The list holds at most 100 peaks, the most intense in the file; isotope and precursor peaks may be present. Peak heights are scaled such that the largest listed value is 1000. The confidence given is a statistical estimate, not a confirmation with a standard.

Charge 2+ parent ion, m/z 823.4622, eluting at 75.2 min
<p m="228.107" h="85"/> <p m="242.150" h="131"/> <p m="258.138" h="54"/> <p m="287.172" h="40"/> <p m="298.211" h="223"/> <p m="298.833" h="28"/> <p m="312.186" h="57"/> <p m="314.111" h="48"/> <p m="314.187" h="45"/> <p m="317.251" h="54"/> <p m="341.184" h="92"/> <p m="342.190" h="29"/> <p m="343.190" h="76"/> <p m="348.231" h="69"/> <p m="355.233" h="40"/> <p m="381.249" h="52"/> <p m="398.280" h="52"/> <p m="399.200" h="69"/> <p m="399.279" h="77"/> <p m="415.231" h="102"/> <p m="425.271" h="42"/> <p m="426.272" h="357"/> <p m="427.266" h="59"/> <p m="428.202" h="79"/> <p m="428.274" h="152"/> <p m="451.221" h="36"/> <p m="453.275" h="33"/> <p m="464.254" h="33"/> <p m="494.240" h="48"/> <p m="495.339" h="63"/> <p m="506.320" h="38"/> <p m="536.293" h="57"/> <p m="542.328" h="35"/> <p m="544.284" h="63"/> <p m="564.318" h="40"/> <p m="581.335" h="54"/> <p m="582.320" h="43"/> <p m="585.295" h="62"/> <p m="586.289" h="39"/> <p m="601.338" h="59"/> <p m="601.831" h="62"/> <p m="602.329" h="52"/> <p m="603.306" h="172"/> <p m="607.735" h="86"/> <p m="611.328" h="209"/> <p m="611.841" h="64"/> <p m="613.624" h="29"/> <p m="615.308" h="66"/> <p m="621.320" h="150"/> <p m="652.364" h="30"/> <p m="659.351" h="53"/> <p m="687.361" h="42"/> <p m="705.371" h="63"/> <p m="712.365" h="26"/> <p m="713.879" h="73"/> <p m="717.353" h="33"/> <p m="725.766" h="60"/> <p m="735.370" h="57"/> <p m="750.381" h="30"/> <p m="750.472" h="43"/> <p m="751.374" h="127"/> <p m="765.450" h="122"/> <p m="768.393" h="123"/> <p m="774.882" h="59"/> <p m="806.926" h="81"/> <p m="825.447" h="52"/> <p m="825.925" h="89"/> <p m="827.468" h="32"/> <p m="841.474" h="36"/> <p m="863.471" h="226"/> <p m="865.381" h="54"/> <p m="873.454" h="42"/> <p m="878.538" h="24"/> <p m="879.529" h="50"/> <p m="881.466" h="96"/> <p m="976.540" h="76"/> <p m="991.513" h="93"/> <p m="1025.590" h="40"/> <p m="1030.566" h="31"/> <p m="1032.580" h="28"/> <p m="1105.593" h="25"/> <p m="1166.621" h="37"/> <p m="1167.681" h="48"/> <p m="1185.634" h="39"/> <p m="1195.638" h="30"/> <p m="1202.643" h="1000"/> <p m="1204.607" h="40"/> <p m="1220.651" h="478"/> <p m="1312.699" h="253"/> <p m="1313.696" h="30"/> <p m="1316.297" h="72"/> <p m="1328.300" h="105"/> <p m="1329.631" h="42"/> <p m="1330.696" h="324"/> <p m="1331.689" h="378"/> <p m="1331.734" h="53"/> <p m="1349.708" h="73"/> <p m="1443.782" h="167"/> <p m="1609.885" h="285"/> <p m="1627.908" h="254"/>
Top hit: LAIQPELLFSTQGTK
Assignment confidence: 0.90
PTMs: none; Chemical formula: C75H124N18O23; Theoretical neutral mass: 1644.9087 Da; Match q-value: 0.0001; Protein match: Outer membrane protein beta-barrel domain-containing protein (Fjoh_0125, A5FNR0); Location: 63-77; Taxon: Flavobacterium johnsoniae; Measured neutral mass: 1644.910 Da; Residues whose order the peaks leave open: L1-I3, P5-E6, S10-K15
Assigned peaks: internal-IQ at 242.15, y3-H2O at 287.17, b3 at 298.21, y4-H2O at 415.23, b4 at 426.27, y11-H2O++ at 601.83, y11-H2O++ isotope at 602.33, y6-H2O at 603.31, y6 at 621.32, b6 at 652.36, y7-H2O at 750.38, y7-NH3 at 751.37, b7 at 765.45, y7 at 768.39, y8-H2O at 863.47, b8 at 878.54, y8 at 881.47, y9-H2O at 976.54, b9 at 1025.59, y10-H2O at 1105.59, y11-H2O at 1202.64, y11 at 1220.65, y12-H2O at 1330.70, y12-NH3 at 1331.69, y13-H2O at 1443.78

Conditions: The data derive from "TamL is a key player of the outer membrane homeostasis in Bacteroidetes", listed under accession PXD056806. Sample organism: Flavobacterium johnsoniae. Recorded for this sample: medium: CYE medium. enzyme=trypsin. The peptides were measured on timsTOF Pro.